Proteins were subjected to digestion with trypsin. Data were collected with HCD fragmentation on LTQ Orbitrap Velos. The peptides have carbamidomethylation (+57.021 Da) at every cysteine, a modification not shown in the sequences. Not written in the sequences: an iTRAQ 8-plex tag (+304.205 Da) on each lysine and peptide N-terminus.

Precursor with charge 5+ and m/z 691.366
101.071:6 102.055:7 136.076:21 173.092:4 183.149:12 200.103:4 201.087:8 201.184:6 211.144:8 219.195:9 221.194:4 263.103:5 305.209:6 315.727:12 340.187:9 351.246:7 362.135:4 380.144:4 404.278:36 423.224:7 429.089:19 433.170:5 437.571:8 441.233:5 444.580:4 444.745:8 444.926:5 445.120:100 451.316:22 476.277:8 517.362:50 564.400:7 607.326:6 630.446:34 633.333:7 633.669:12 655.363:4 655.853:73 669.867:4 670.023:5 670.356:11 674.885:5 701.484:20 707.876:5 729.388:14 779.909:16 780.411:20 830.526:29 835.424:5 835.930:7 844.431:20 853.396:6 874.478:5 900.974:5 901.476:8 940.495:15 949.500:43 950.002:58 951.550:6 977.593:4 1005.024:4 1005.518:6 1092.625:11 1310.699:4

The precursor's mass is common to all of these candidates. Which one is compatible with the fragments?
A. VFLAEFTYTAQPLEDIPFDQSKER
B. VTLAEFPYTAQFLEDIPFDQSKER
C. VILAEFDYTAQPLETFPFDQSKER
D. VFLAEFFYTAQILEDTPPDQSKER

C, sequence VILAEFDYTAQPLETFPFDQSKER. The number of matched b and y ions is 7 for A, 7 for B, 19 for C and 3 for D.

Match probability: 99%
Peak labels: 655.853 = y8²⁺ | 950.002 = y13²⁺ iso1 | 517.362 = b2 | 949.500 = y13²⁺ | 404.278 = b1 | 630.446 = b3 | 830.526 = b5 | 136.076 = imm. Y | 780.411 = y10²⁺ iso1 | 844.431 = y11²⁺ | 701.484 = b4 | 779.909 = y10²⁺ | 940.495 = y13-H2O²⁺ | 729.388 = y9²⁺ | 633.669 = y13³⁺ iso1 | 183.149 = internal PL-CO | 1092.625 = b7 | 340.187 = internal PLE | 437.571 = y8³⁺ | 476.277 = y5²⁺ | 201.087 = internal AE | 211.144 = internal PL | 901.476 = y12²⁺ iso1 | 633.333 = y13³⁺ | 835.930 = y11-H2O²⁺ iso1 | 102.055 = imm. E | 951.550 = y5 | 1005.518 = y14-NH3²⁺ iso1 | 101.071 = imm. Q | 607.326 = y7²⁺ | 305.209 = whole tag | 263.103 = internal FD | 835.424 = y11-H2O²⁺ | 900.974 = y12²⁺ | 441.233 = internal PLET | 362.135 = internal DYT-H2O | 173.092 = internal TA | 1310.699 = y8 | 380.144 = internal DYT | 977.593 = b6 | 1005.024 = y14-NH3²⁺ | 200.103 = internal AQ